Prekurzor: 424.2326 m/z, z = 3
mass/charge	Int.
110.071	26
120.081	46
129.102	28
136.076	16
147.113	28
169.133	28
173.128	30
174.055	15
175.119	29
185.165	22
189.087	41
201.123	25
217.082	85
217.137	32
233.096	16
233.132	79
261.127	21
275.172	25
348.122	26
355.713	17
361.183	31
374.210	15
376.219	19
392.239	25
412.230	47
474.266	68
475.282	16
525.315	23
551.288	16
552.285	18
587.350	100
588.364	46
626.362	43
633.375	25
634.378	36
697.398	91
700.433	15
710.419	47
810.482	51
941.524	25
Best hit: ISEMLATIHGAK
Conf.: 0.99
Other possibilities: none close
Modified residues: none; Molecular formula: C55H95N15O17S; Calculated monoisotopic mass: 1269.6751 Da; Precursor error: +0.7 ppm; Intensity explained: 34%; Backbone bonds with an ion: 9 of 11; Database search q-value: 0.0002; Order taken from the database: I1-S2, G10-A11
Interpreted peaks: 110.071 [imm. H], 129.102 [y1-H2O], 147.113 [y1], 173.128 [a2], 201.123 [b2], 275.172 [y3], 348.122 [int(SEM)], 412.230 [y4], 525.315 [y5], 626.362 [y6], 697.398 [y7], 810.482 [y8], 941.524 [y9]
Likely also present: M[Oxidation]IIIGER/2 at m/z 424.24, with 175.119 [y1], 261.127 [b2], 361.183 [y3], 374.210 [b3], 474.266 [y4], 587.350 [y5], 700.433 [y6]

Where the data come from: The protease here was trypsin. The instrument was Orbitrap Exploris 480, and the fragmentation method was HCD.